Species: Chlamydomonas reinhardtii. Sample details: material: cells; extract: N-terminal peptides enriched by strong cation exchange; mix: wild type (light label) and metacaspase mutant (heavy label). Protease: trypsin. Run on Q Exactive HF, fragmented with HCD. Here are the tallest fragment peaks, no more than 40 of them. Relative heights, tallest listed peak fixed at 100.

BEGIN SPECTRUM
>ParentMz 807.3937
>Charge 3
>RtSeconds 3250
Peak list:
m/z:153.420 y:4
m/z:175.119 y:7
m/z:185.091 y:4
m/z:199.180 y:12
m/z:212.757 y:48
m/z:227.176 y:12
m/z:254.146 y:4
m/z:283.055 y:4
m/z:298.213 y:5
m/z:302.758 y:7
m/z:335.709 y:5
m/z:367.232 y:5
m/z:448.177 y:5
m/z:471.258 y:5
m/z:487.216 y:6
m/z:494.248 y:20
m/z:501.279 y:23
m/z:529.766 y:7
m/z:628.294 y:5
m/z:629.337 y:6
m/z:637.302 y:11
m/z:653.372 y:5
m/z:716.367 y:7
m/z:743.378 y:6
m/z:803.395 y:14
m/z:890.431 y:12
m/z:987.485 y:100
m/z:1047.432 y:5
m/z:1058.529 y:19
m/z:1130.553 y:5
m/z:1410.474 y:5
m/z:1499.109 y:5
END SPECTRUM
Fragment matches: 175.119 y1+ +R, 501.279 y5+, 629.337 y6+ +Q, 716.367 y7+ +S, 803.395 y8+ +S, 890.431 y9+ +S, 987.485 y10+ +P, 494.248 y10++, 1058.529 y11+ +A, 529.766 y11++, 227.176 b2+ +IL, 298.213 b3+ +A, 367.232 b4-H2O+, 199.180 a2+, 185.091 internal-PS, 487.216 internal-PSSSQ
Putative peptide: ILASAGASTSGSSNSAAPSSSQPASAR 0.90
Modifications: none; Elemental formula: C96H162N32O41; Precursor error: +0.7 ppm; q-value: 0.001; Taxon: Chlamydomonas reinhardtii; Precursor neutral mass: 2419.159 Da